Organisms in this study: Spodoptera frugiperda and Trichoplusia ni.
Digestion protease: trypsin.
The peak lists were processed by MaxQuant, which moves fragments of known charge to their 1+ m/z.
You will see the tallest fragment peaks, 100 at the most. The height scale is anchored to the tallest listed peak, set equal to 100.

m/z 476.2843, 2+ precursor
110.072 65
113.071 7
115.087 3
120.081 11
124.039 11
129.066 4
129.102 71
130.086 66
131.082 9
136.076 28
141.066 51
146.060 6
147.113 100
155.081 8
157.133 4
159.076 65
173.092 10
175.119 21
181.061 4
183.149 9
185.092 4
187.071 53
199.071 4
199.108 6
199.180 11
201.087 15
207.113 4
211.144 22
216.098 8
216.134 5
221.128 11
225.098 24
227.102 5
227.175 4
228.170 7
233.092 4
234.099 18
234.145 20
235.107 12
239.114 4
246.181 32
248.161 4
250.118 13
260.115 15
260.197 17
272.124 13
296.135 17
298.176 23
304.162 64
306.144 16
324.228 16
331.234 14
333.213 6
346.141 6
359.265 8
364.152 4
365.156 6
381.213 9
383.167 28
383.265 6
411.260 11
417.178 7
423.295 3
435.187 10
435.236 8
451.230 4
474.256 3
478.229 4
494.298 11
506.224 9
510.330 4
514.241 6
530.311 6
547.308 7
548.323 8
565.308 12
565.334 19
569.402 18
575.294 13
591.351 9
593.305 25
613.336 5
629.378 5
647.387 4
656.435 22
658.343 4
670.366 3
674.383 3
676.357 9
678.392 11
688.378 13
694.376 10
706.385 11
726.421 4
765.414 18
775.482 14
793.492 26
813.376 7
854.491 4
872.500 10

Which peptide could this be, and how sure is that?
1) GTHSPLIVK [confident, 99%]

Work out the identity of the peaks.
immonium H (110.072); y1-H2O+ (129.102); y1-NH3+ (130.086); a2+ (131.082); b2-H2O+ (141.066); y1+ (147.113); b2+ (159.076); y2-H2O+ (228.170); y2+ (246.181); b3+ (296.135); internal SPL (298.176); internal PLI (324.228); y3+ (359.265); b4-H2O+ (365.156); b4+ (383.167); internal SPLI (411.260); internal PLIV (423.295); internal HSPL (435.236); a6+ (565.308); y5+ (569.402); b6-H2O+ (575.294); b6+ (593.305); y6+ (656.435); a7+ (678.392); b7-H2O+ (688.378); b7+ (706.385); y7-H2O+ (775.482); y7+ (793.492)

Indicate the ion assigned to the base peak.
m/z 147.113 corresponds to y1+, i.e. the last residue (K), charge 1+.

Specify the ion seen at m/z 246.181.
m/z 246.181, ion y2+, the last 2 residues (VK), charge 1+.

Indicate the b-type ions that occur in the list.
b2, b3, b4, b6 and b7.

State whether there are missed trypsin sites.
No site was missed.